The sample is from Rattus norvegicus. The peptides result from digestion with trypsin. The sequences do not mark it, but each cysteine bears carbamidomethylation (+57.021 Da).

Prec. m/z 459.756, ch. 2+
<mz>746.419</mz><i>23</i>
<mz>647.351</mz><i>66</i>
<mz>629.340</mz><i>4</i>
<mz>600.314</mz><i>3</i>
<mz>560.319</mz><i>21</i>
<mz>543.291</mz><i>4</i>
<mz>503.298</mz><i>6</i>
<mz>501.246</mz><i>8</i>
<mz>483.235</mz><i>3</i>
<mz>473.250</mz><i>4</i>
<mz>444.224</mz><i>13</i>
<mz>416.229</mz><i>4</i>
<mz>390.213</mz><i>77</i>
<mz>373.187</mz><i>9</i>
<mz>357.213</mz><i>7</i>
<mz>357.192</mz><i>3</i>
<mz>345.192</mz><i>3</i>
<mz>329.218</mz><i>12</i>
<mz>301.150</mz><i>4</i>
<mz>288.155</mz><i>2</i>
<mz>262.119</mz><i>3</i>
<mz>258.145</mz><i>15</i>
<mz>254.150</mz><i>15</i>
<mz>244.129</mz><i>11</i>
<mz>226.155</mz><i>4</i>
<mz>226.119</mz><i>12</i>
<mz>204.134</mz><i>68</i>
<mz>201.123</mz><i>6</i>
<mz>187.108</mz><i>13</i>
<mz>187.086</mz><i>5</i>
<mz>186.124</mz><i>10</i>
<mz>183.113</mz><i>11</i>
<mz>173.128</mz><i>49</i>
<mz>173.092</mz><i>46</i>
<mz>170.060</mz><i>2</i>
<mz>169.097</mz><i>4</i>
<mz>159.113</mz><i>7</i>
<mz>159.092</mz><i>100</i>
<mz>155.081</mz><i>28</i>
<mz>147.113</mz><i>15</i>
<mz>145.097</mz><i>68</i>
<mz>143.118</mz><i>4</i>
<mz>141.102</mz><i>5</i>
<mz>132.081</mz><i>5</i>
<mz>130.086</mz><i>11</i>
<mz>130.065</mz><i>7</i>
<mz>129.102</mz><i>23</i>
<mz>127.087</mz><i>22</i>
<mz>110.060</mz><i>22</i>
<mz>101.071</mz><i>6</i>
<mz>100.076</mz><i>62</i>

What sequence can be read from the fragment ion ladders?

Precursor m/z 459.756 at 2+ works out to 917.497 Da neutral mass.

y ions in order from the C-terminus, measured from water plus a proton (19.018):
y1 147.113: +128.095 = K
y2 204.134: +57.021 = G
y3 390.213: +186.079 = W
y4 503.298: +113.085 = L/I
y5 560.319: +57.021 = G
y6 647.351: +87.032 = S
y7 746.419: +99.068 = V
Delta (MH+ - last y): 172.09 = possibly A + T (order not shown)

Partial sequence: [172.09 Da]VSGLWGK. L stands for leucine or isoleucine, which have the same mass.

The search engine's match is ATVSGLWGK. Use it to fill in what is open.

AT accounts for the 172.09 gap (calc. 172.085).
Total: 917.497 Da calculated, 917.497 Da from the precursor.

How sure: confident
Fragment ions: 129.102 (y1-18), 130.086 (y1-17), 145.097 (a2), 147.113 (y1), 155.081 (b2-18), 159.092 (imm W), 173.092 (b2), 173.128 (int. TV-28), 183.113 (int. TV-18), 186.124 (y2-18), 187.108 (y2-17), 201.123 (int. TV), 204.134 (y2), 226.119 (int. VSG-18), 244.129 (int. VSG), 254.150 (b3-18), 258.145 (int. SGL), 288.155 (int. TVS), 357.192 (int. GLW), 357.213 (int. VSGL), 373.187 (y3-17), 390.213 (y3), 444.224 (int. SGLW), 503.298 (y4), 543.291 (y5-17), 560.319 (y5), 629.340 (y6-18), 647.351 (y6), 746.419 (y7)